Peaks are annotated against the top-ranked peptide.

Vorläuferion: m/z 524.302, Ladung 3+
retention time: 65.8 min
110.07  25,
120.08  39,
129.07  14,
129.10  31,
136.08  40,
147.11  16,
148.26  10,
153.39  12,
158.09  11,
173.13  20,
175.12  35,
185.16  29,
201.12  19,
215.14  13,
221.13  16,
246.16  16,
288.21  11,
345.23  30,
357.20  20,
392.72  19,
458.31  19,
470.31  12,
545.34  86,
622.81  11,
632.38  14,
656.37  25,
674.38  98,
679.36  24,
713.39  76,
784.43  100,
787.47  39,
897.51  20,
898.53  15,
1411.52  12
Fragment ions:
y1 +R	175.12
y2 +A	246.16
y3 +V	345.23
y4 +L	458.31
y5 +S	545.34
y6 +E	674.38
y7 +L	787.47
b4	470.31
b6 +QD	713.39
b6++	357.20
b7 +A	784.43
b7++	392.72
b8 +L	897.51
y1-NH3	158.09
y6-H2O	656.37
internal TV-CO	173.13
internal TV	201.12
Peptide: IRTVQDALESLVAR
Confidence in the match: 99%
Modified residues: none; Share of listed intensity explained: 66%; Backbone bonds with an ion: 9 of 13; Precursor neutral mass: 1569.884 Da

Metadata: Organisms in this study: Homo sapiens and Mus musculus. Recorded for this sample: strain: C57BL/6; material: cerebellum; genotype: Sacs knockout; extract: whole tissue lysate (8 M urea); method: Orbitrap Exploris 480. Proteins were cut into peptides with trypsin. The fragments were produced by HCD.